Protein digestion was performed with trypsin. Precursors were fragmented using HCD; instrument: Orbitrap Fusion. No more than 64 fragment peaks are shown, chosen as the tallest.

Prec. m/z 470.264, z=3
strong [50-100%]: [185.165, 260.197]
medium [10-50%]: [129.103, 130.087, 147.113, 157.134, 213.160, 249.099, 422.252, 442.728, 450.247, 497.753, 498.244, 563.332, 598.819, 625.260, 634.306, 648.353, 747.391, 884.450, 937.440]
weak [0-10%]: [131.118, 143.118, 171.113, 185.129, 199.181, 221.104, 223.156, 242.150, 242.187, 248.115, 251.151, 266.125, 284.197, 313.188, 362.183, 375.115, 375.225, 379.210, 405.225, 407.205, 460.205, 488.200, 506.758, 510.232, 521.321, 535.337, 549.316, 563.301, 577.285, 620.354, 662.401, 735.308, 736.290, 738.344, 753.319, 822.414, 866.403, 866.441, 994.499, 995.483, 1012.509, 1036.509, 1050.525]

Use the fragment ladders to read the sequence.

The precursor is at m/z 470.264, its charge is 3+, and its neutral mass is 1407.770 Da.

In the y series, reading runs from the C-terminus and begins at water plus a proton (19.018):
y1 147.113: +128.095 = K
y2 260.197: +113.084 = L/I
y3 375.225: +115.028 = D
y5 577.285: +202.060 = maybe A + M, or D + S; order not shown
y6 634.306: +57.021 = G
y7 747.391: +113.085 = L/I
y8 884.450: +137.059 = H
y9 1012.509: +128.059 = Q
Whole peptide (MH+) minus the last y ion: 396.27 = an unread stretch

b-ion ladder, read starting at the N-terminus, from a single proton (1.007):
b2 213.160: +212.153 = maybe L/I + V; order not shown
b3 284.197: +71.037 = A
b? 662.401: +378.204 = an unread stretch

b 284.197 plus y 1012.509 differs from the neutral mass plus two protons by 113.08 = L/I

Together the steps give {212.153}ALQHLG{202.060}DLK, with each open stretch written as its mass. I and L are not distinguished.

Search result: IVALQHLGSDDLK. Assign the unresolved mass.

Gap 212.153 -> IV (212.152)
Gap 202.060 -> SD (202.059)
The peptide's calculated mass is 1407.772 Da.

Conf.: 99%
What each peak is:
y1-H2O	129.103
y1-NH3	130.087
int VA-CO	143.118
y1	147.113
int AL-CO	157.134
int VA	171.113
int AL	185.129
a2	185.165
b2	213.160
int HL-CO	223.156
int LQ	242.150
y2-H2O	242.187
int HL	251.151
y2	260.197
int QH	266.125
b3	284.197
int ALQ	313.188
int GSDD	375.115
y3	375.225
int LQH	379.210
y8^2	442.728
int ALQH	450.247
y9-H2O^2	497.753
y9-NH3^2	498.244
y9^2	506.758
y10^2	563.301
y5	577.285
y11^2	598.819
y6	634.306
y12^2	648.353
b6	662.401
y7	747.391
y8-H2O	866.441
y8	884.450
y9-H2O	994.499
y9-NH3	995.483
y9	1012.509